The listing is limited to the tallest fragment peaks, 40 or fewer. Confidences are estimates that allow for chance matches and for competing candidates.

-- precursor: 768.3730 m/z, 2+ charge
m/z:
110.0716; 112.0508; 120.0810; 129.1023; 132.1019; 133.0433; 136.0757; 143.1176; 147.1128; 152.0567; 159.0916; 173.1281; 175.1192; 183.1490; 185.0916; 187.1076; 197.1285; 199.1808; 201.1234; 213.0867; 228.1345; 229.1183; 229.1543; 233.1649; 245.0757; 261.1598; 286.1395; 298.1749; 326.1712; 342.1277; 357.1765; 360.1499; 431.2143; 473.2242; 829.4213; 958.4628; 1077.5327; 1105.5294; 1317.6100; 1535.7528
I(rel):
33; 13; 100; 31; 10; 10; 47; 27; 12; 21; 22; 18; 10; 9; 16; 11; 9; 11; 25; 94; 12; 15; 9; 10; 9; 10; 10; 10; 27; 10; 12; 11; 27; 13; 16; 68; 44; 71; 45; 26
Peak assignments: 431.2143: y4, 829.4213: b7, 958.4628: b8 +E, 1105.5294: b9 +F, 1317.6100: b11 +PD, 201.1234: y2-18, 1077.5327: a9, 326.1712: int. PDL, 120.0810: imm F
Peptide candidates:
1) LRFPAEDEFPDLS (prob. 85%)
Molecular formula: C70H102N16O23 | Theoretical neutral mass: 1534.7304 Da | Mass error: +0.7 ppm | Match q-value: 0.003 | Source protein: Creatine kinase B-type (Ckb, Q04447) | Residues: 12-24 | Protein's organism: Mus musculus | Cleavage: one end was not made by the enzyme | Order not shown by the fragments: L1-D7, P10-D11, L12-S13

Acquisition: The origin of the sample is Mus musculus. Enzyme used for proteolysis: trypsin. Measurements were performed with timsTOF as the instrument. Fragment peaks have been charge-reduced to 1+ wherever their charge could be determined.